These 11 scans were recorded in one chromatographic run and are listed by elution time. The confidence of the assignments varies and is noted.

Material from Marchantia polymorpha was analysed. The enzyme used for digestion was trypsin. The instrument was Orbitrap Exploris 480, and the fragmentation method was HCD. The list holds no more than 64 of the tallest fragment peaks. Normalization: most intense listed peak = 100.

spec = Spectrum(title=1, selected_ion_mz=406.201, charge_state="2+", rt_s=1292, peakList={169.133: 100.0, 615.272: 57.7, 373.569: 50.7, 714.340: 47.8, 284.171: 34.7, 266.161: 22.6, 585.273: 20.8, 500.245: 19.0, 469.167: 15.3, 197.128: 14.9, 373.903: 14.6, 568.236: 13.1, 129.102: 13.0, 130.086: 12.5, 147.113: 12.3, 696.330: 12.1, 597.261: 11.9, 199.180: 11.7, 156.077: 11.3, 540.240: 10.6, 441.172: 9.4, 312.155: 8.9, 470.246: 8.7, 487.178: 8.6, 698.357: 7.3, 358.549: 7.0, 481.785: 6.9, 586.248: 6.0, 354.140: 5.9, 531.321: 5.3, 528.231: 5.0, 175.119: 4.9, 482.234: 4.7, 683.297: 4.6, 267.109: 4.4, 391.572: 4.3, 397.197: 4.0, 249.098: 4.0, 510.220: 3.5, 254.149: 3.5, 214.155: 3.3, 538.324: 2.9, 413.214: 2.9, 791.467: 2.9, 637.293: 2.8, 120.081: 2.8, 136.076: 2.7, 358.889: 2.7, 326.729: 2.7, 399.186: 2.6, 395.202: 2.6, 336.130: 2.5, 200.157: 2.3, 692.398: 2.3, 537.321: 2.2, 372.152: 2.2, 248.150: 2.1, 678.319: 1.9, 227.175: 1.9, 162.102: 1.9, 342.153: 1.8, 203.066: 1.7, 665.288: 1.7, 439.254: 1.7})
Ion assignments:
147.113,y1
284.171,y2
413.214,y3
500.245,y4
615.272,y5
714.340,y6
197.128,b2
312.155,b3
399.186,b4
528.231,b5
665.288,b6
129.102,y1-H2O
130.086,y1-NH3
266.161,y2-H2O
395.202,y3-H2O
482.234,y4-H2O
597.261,y5-H2O
696.330,y6-H2O
510.220,b5-H2O
169.133,a2
637.293,a6
397.197,precursor-H2O^2
203.066,int DS
249.098,int EH-H2O
267.109,int EH
336.130,int SEH-H2O
354.140,int SEH
469.167,int DSEH
Assignment: PVDSEHK
Confidence: 99%
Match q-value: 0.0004

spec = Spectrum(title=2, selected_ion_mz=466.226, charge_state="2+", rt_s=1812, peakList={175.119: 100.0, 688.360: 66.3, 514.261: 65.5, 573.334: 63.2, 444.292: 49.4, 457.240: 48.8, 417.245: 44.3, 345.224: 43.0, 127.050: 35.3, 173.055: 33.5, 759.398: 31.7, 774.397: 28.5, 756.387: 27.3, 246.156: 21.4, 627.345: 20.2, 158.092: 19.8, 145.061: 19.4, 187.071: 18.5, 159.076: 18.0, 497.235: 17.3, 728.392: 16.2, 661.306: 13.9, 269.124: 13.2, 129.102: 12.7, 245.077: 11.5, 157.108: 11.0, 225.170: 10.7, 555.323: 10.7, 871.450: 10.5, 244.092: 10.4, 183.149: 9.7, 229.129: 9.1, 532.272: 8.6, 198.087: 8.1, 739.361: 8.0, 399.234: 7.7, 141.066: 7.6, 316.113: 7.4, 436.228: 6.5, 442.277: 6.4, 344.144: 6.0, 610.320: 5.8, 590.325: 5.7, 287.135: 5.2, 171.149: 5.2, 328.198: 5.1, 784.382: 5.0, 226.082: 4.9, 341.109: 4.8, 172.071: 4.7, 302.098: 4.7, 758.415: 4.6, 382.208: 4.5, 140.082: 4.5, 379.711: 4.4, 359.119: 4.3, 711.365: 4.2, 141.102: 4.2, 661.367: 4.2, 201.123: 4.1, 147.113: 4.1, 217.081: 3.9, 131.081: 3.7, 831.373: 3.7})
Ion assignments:
175.119,y1
246.156,y2
345.224,y3
444.292,y4
573.334,y5
688.360,y6
759.398,y7
173.055,b2
244.092,b3
359.119,b4
157.108,y1-H2O
158.092,y1-NH3
229.129,y2-NH3
328.198,y3-NH3
555.323,y5-H2O
226.082,b3-H2O
341.109,b4-H2O
145.061,a2
159.076,int DA-CO
187.071,int DA
217.081,int DE-CO
245.077,int DE
302.098,int DAD
316.113,int ADE
344.144,int DEV
Assignment: GDADEVVAR
Confidence: 99%
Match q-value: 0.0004

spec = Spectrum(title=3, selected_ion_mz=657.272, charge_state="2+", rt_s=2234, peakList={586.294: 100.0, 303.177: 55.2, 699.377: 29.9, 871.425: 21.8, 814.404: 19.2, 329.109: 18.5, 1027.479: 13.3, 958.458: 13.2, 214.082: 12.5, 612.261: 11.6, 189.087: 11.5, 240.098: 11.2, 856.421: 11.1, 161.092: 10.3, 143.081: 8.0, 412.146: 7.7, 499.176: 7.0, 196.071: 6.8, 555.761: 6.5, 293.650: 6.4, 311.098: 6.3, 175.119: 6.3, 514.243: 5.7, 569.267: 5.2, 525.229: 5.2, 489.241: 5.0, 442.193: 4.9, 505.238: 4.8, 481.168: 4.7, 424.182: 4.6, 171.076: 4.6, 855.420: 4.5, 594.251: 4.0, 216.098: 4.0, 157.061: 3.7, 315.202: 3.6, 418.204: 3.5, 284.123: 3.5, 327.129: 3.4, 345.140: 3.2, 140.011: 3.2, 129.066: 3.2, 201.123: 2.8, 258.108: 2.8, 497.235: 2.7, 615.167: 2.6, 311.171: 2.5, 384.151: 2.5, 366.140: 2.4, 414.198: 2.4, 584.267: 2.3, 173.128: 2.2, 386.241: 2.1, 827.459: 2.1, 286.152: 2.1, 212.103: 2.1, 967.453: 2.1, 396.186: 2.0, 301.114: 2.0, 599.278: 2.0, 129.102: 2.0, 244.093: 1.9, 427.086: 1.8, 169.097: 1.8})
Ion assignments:
175.119,y1
303.177,y2
418.204,y3
489.241,y4
586.294,y5
699.377,y6
814.404,y7
871.425,y8
958.458,y9
189.087,b2
615.167,b6
286.152,y2-NH3
569.267,y5-NH3
1027.479,y10-H3PO4
514.243,y10-H3PO4^2
171.076,b2-H2O
258.108,b3-H3PO4
345.140,b4-H3PO4
161.092,a2
169.097,int PA
216.098,int DQ-CO
244.093,int DQ
284.123,int PAD
427.086,int S(ph)SGD
Assignment: STS(ph)SGDLPADQR
Confidence: 98%
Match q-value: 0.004

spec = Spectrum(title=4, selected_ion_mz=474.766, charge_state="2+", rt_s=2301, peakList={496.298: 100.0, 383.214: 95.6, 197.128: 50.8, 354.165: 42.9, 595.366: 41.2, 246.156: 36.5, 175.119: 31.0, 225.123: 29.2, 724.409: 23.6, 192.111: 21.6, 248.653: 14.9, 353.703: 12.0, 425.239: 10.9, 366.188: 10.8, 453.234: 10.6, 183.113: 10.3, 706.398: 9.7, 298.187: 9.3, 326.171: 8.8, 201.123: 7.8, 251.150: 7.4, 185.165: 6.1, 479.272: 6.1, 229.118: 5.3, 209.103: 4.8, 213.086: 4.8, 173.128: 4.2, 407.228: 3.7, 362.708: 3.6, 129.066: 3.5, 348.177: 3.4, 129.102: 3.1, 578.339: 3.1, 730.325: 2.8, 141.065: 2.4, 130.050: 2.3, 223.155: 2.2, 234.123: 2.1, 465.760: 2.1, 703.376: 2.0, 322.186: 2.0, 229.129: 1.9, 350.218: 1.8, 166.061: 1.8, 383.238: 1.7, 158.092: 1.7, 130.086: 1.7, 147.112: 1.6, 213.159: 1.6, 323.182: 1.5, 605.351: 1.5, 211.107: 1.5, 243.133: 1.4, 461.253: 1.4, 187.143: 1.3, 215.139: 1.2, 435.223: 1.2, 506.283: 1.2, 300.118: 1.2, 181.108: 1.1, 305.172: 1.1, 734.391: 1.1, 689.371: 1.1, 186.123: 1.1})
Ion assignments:
175.119,y1
246.156,y2
383.214,y3
496.298,y4
248.653,y4^2
595.366,y5
298.187,y5^2
706.398,y6
353.703,y6^2
243.133,b2
354.165,b3
453.234,b4
703.376,b6
158.092,y1-NH3
229.129,y2-NH3
366.188,y3-NH3
479.272,y4-NH3
578.339,y5-NH3
689.371,y6-NH3
225.123,b2-H2O
435.223,b4-H2O
215.139,a2
326.171,a3
425.239,a4
465.760,precursor-H2O^2
181.108,int HA-CO
183.113,int E(-h2o)V-CO
185.165,int VI-CO
209.103,int HA
211.107,int E(-h2o)V
213.159,int VI
223.155,int IH-CO
251.150,int IH
322.186,int IHA
350.218,int VIH
461.253,int E(-h2o)VIH
Assignment: ELE(-h2o)VIHAR
Confidence: 70%
Also possible: E(-h2o)LEVIHAR (prob. 20%)
Same sequence; the site is what is uncertain.

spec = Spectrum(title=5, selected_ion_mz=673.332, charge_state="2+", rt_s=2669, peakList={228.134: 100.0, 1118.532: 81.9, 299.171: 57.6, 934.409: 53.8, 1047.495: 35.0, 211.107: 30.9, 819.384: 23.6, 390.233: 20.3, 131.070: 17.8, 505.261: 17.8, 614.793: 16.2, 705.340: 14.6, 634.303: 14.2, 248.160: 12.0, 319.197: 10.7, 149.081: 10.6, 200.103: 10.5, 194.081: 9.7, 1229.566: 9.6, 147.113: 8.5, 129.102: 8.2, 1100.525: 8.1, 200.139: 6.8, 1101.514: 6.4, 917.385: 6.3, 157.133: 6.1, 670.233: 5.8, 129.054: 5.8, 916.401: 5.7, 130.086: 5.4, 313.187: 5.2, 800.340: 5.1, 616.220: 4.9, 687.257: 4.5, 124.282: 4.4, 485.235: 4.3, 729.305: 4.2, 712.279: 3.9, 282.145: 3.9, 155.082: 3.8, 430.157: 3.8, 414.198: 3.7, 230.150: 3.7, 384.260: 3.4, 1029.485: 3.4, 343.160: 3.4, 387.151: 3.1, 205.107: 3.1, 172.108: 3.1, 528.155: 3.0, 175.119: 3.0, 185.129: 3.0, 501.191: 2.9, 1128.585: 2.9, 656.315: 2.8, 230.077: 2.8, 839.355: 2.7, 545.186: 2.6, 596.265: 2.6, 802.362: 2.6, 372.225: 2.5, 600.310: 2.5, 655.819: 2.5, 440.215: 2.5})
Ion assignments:
147.113,y1
248.160,y2
319.197,y3
390.233,y4
505.261,y5
634.303,y6
705.340,y7
819.384,y8
934.409,y9
1047.495,y10
1118.532,y11
228.134,b2
299.171,b3
129.102,y1-H2O
130.086,y1-NH3
230.150,y2-H2O
372.225,y4-H2O
802.362,y8-NH3
916.401,y9-H2O
917.385,y9-NH3
1029.485,y10-H2O
1100.525,y11-H2O
1101.514,y11-NH3
1229.566,y12-NH3
614.793,y12-H2O^2
211.107,b2-NH3
282.145,b3-NH3
200.139,a2
157.133,int AI-CO
172.108,int QA-CO
185.129,int AI
200.103,int QA
230.077,int DN
313.187,int QAI
343.160,int IDN
387.151,int AEDA
414.198,int AIDN
430.157,int DNAE
Assignment: VQAIDNAEDAATK
Confidence: 99%
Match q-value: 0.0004

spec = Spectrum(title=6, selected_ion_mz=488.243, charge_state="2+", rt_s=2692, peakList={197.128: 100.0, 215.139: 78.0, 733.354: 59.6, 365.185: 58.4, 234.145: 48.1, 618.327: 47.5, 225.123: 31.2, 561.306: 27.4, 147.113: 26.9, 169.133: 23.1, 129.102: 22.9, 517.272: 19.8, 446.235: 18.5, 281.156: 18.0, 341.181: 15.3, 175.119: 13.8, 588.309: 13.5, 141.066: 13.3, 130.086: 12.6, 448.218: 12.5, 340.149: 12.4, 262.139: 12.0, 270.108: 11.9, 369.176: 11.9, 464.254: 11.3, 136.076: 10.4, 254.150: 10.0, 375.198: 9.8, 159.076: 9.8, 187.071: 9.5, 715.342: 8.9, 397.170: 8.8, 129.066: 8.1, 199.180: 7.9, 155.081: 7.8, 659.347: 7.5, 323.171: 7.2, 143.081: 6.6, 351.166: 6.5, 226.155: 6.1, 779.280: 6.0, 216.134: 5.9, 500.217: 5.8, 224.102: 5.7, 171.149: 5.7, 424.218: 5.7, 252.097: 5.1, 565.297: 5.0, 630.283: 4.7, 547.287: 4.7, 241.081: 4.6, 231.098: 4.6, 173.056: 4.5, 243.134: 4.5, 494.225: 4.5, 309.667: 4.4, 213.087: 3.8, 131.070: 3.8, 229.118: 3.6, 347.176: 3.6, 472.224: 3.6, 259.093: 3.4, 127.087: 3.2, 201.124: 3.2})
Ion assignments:
147.113,y1
234.145,y2
365.185,y3
464.254,y4
561.306,y5
281.156,y5^2
618.327,y6
309.667,y6^2
733.354,y7
243.134,b2
129.102,y1-H2O
130.086,y1-NH3
216.134,y2-H2O
347.176,y3-H2O
715.342,y7-H2O
225.123,b2-H2O
340.149,b3-H2O
397.170,b4-H2O
494.225,b5-H2O
215.139,a2
127.087,int GP-CO
155.081,int GP
169.133,int PV-CO
173.056,int DG
197.128,int PV
201.124,int LD-CO
229.118,int LD
254.150,int GPV
270.108,int DGP
369.176,int DGPV
Assignment: ELDGPVMSK
Confidence: 99%
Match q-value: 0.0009

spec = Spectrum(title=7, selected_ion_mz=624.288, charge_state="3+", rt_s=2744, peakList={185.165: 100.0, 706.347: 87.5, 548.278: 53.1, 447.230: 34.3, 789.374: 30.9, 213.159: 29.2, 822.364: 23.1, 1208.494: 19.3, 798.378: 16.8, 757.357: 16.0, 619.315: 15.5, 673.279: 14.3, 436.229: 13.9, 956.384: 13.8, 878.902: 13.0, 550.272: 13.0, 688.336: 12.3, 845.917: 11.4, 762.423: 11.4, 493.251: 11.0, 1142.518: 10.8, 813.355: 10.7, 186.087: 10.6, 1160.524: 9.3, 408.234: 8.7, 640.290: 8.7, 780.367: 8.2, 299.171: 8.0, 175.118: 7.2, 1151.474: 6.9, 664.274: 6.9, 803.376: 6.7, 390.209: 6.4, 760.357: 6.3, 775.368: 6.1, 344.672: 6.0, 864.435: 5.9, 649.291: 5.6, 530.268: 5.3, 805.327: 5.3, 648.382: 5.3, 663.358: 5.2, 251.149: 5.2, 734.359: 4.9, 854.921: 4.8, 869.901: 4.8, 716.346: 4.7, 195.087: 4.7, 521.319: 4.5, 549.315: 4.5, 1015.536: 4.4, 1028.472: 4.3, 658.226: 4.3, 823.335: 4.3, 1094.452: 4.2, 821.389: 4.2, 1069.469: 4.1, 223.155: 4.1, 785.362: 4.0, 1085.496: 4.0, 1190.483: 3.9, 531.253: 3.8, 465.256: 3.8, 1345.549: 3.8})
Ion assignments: no assignments
Assignment: no peptide assigned

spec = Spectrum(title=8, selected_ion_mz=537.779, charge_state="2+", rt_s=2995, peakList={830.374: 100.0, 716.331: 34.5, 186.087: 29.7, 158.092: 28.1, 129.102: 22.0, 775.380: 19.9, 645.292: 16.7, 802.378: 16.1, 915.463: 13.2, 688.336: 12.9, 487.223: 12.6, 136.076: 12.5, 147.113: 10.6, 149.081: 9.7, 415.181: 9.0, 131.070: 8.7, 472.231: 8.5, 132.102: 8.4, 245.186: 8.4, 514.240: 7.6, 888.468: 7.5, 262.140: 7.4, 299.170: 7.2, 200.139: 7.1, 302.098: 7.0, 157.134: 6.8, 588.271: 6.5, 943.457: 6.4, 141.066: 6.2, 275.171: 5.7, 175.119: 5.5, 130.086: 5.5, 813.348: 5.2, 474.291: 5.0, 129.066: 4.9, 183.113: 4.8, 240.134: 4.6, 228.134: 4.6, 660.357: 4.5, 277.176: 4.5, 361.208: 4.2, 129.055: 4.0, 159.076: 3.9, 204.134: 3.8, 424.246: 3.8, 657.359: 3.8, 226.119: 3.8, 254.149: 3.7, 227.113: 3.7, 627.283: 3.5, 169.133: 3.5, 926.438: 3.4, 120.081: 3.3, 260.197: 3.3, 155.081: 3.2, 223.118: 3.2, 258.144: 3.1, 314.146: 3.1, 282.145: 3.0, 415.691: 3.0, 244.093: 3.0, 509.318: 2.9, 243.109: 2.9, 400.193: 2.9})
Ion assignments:
132.102,y1
245.186,y2
487.223,b4
588.271,b5
645.292,b6
716.331,b7
830.374,b8
415.691,b8^2
943.457,b9
472.231,b9^2
227.113,b2-NH3
627.283,b6-H2O
314.146,b6-H2O^2
813.348,b8-NH3
926.438,b9-NH3
688.336,a7
802.378,a8
915.463,a9
243.109,int GAN
299.170,int ANL
400.193,int RQD
Assignment: SRQDTGANLL
Confidence: 99%
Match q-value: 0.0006
Taxon: Marchantia polymorpha

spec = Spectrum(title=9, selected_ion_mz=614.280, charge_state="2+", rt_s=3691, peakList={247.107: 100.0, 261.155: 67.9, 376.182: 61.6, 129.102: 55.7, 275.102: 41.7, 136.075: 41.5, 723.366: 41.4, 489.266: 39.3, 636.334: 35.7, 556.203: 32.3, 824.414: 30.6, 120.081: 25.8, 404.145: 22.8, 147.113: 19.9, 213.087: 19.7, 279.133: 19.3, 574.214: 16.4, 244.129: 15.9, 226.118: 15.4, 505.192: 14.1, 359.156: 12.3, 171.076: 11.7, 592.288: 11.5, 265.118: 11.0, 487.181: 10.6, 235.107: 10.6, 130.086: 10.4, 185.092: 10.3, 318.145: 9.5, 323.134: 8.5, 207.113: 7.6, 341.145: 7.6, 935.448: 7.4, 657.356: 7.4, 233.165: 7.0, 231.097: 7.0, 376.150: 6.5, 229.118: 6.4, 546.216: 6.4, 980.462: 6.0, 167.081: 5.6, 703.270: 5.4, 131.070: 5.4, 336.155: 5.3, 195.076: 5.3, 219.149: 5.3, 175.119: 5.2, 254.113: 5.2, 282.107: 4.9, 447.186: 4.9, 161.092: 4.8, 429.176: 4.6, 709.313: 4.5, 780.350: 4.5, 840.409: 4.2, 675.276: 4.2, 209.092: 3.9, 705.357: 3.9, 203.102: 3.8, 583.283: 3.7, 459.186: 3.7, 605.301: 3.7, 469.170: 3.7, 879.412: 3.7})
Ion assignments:
147.113,y1
261.155,y2
376.182,y3
489.266,y4
636.334,y5
723.366,y6
824.414,y7
275.102,b2
404.145,b3
505.192,b4
129.102,y1-H2O
130.086,y1-NH3
244.129,y2-NH3
359.156,y3-NH3
705.357,y6-H2O
935.448,y8-H2O
487.181,b4-H2O
574.214,b5-H2O
247.107,a2
376.150,a3
203.102,int ET-CO
207.113,int SF-CO
213.087,int ET-H2O
229.118,int ID
231.097,int ET
235.107,int SF
318.145,int TSF-H2O
336.155,int TSF
120.081,imm F
136.075,imm Y
Assignment: E(-h2o)YETSFIDNK
Confidence: 45%
Also possible: EYE(-h2o)TSFIDNK (prob. 45%)
Same sequence; the site is what is uncertain.
Taxon: Marchantia polymorpha

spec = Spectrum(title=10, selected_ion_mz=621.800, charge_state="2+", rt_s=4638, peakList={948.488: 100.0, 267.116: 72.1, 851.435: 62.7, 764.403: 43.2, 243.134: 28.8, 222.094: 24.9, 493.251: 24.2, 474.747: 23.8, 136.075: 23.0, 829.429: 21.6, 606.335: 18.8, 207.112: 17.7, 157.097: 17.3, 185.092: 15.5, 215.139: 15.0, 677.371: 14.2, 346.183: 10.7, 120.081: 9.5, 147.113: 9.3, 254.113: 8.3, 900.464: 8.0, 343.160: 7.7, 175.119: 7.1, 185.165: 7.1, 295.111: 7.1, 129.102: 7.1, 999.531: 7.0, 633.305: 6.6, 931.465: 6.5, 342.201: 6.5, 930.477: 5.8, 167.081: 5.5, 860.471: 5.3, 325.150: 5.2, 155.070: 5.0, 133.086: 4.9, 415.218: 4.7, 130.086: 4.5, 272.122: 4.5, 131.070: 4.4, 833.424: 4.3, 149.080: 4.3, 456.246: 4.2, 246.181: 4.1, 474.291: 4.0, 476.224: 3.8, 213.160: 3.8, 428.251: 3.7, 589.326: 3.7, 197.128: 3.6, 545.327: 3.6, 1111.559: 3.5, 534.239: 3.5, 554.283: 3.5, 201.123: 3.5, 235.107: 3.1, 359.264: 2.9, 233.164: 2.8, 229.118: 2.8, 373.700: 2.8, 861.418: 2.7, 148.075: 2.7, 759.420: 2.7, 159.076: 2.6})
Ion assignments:
175.119,y1
346.183,y3
493.251,y4
606.335,y5
677.371,y6
764.403,y7
851.435,y8
948.488,y9
474.747,y9^2
1111.559,y10
295.111,b2
476.224,y4-NH3
373.700,y7-H2O^2
833.424,y8-H2O
930.477,y9-H2O
931.465,y9-NH3
267.116,a2
157.097,int PS-CO
159.076,int SA
167.081,int PS-H2O
185.092,int PS
254.113,int PSS-H2O
272.122,int PSS
343.160,int PSSA
456.246,int PSSAL
120.081,imm F
136.075,imm Y
Assignment: MYPSSALFGNR
Confidence: 99%
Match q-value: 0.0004

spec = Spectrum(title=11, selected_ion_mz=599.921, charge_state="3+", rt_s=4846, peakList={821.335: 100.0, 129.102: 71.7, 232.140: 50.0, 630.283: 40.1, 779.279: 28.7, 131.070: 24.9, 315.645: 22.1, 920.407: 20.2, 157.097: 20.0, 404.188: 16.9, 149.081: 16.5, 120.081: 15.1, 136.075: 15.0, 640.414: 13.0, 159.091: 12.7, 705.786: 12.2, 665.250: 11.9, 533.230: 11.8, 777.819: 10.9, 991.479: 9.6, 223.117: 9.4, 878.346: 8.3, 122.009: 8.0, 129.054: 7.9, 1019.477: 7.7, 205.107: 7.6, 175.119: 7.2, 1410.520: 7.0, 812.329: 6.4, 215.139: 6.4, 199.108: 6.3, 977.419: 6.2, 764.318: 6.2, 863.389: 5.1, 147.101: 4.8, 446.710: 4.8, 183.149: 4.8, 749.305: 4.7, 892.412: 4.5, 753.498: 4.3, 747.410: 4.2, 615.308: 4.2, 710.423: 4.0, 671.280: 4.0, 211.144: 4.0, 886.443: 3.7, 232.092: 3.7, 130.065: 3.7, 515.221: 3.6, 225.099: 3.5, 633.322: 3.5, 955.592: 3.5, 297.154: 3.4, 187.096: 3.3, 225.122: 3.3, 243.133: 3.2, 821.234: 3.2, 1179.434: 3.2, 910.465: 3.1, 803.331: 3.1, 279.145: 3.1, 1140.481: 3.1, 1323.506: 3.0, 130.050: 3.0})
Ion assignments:
175.119,y1
232.140,y2
404.188,y4
533.230,y5
630.283,y6
315.645,y6^2
779.279,y7
878.346,y8
977.419,y9
705.786,y13^2
749.305,y14^2
777.819,y15^2
157.097,b2
821.335,b9
920.407,b10
1019.477,b11
515.221,y5-H2O
812.329,y16-H2O^2
129.102,a2
232.092,int SGS
Assignment: GVSGSC(mmts)NIGVVC(mmts)PEGDGR
Confidence: 75%